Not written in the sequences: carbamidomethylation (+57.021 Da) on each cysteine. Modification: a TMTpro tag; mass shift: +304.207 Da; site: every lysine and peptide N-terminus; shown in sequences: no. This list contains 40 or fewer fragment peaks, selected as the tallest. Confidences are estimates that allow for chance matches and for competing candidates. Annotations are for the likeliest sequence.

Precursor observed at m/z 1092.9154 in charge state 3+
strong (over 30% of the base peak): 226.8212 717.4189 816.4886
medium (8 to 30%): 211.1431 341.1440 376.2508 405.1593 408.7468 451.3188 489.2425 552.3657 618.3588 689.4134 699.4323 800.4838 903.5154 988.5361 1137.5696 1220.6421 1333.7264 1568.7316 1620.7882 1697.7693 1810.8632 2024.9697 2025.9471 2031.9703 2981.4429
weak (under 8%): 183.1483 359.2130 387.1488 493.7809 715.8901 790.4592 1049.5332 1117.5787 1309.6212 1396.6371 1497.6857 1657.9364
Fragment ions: y1 +K at 451.3188, y2 +T at 552.3657, y3 +F at 699.4323, y4 +T at 800.4838, y6 +GM at 988.5361, y7 +E at 1117.5787, y11 at 1620.7882, b3 +QGQ at 618.3588, b4 +V at 717.4189, b5 +V at 816.4886, b6 +S at 903.5154, b9 +TTD at 1220.6421, b10 +L at 1333.7264, int. PDQ at 341.1440, int. STTD at 405.1593
Best match: QGQVVSTTDLPLLPDQYEGMTFTK
Probability: 99%
Molecular formula: C134[13C]14H236N30[15N]4O46S; Calculated mass: 3275.7245 Da; Mass error: -0.0 ppm; Matched intensity: 43%; Protein: Uncharacterized protein (Bd0772, Q6MPS2); Position in protein: 226-249; Measured neutral mass: 3275.724 Da; Stretches of unproven order: Q1-Q3, T7-D9, P11-L13, P14-Y17, G19-M20

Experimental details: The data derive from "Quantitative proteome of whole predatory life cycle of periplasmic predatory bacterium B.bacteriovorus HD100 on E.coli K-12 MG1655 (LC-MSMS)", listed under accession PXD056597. Sample: Bdellovibrio bacteriovorus HD100. The digest was prepared with trypsin. The instrument used was Orbitrap Fusion Lumos.